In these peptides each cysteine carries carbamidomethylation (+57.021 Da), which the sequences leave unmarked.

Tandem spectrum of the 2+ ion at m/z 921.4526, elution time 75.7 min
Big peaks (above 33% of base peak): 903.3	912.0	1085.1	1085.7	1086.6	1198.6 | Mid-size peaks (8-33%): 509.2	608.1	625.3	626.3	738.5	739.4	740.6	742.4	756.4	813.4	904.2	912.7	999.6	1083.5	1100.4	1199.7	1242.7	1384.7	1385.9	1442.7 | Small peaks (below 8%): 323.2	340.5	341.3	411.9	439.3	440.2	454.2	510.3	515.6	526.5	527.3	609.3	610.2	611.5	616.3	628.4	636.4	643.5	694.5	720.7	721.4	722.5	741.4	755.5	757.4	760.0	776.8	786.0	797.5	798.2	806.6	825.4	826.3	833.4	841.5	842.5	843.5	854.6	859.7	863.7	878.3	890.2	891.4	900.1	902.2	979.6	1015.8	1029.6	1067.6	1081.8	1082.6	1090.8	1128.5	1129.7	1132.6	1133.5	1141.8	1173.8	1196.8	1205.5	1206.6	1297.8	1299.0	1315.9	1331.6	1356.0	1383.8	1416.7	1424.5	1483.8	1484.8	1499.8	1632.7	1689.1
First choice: SALQSINEWASQTTDGK[Label:13C(6)] (99%)
Modified residues: a heavy SILAC label on K17
Mass error: +0.4 ppm
Share of listed intensity explained: 20%
Backbone bonds with an ion: 9 of 16
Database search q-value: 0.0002
Protein's organism: Mus musculus
Order not shown by the fragments: S1-Q4, S5-I6, S11-Q12, T14-D15, G16-K17
Annotated peaks:
* 912.0 = parent-H2O++
* 1242.7 = y_11
* 742.4 = y_7
* 813.4 = y_8
* 999.6 = y_9
* 1083.5 = b_10-NH3
* 1442.7 = y_13
* 509.2 = y_5-H2O
* 1100.4 = b_10
* 527.3 = y_5
* 1082.6 = b_10-H2O
* 1128.5 = y_10
* 1632.7 = b_15
* 1416.7 = b_13
* 1499.8 = b_14-H2O
* 825.4 = b_8-H2O
* 1029.6 = b_9
* 1129.7 = y_10 isotope

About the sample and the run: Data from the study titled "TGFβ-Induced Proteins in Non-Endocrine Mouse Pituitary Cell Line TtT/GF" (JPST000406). Sample organism: Mus musculus. The sample: strain: TtT/GF; material: cultured cells; silac mix: vehicle (light) and TGFβ (heavy); fraction: fraction 4. The peptides result from digestion with trypsin. MS/MS acquired on LTQ Orbitrap. The fragment scans are low resolution (about ±0.5 m/z).